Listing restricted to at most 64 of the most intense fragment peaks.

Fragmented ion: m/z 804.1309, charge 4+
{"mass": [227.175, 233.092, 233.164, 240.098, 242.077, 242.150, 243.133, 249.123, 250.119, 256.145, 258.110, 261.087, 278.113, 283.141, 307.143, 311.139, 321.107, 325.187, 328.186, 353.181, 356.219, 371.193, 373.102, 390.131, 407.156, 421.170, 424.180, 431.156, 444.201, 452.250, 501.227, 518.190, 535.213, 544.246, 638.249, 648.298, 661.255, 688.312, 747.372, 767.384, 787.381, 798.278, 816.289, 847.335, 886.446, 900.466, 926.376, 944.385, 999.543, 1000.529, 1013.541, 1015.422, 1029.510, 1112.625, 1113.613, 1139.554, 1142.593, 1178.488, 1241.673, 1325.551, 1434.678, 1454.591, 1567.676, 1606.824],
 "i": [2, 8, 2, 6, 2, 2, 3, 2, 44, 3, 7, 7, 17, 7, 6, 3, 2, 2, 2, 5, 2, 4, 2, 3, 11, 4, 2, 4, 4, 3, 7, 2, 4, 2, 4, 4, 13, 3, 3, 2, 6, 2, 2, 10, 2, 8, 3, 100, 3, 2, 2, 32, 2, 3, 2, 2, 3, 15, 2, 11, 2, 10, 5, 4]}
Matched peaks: 227.175 = int(LI); 240.098 = int(EQ-H2O); 242.150 = int(QI); 243.133 = int(IE); 250.119 = a2; 258.110 = int(EQ); 261.087 = b2-NH3; 278.113 = b2; 307.143 = y2; 311.139 = int(FY); 328.186 = int(VLD); 353.181 = int(EQI-H2O); 356.219 = int(LIE); 371.193 = int(EQI); 390.131 = b3-NH3; 407.156 = b3; 421.170 = int(YEQ); 444.201 = y3; 501.227 = y4; 518.190 = b4-NH3; 535.213 = b4; 638.249 = int(PWC[Carbamidomethyl]GH); 648.298 = b5; 661.255 = y5; 747.372 = b6; 767.384 = b13 2+; 798.278 = int(PWC[Carbamidomethyl]GHC[Carbamidomethyl]); 847.335 = y6; 944.385 = y7; 1015.422 = y8; 1178.488 = y9; 1325.551 = y10; 1434.678 = b12; 1454.591 = y11; 1567.676 = y12
Top candidate: NYEQIVLDDTKDVLIEFYAPWC[Carbamidomethyl]GHC[Carbamidomethyl]K
Estimated confidence: 0.99
Chemical formula: C145H213N35O44S2
Precursor error: -0.1 ppm
Share of listed intensity explained: 80%
Cleavages seen: 18 of 25
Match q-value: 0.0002

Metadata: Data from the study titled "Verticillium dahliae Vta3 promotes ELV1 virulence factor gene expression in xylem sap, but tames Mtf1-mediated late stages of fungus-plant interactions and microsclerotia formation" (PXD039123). In terms of species, the sample is from Verticillium dahliae JR2. Sample conditions: strain: JR2; material: mycelium; medium: potato dextrose medium; time: 5 days growth; extract: GFP-Trap pull-down eluate. Digestion: trypsin. Data acquired on Q Exactive HF. Where isotope peaks gave a fragment's charge, it was converted to its singly charged m/z.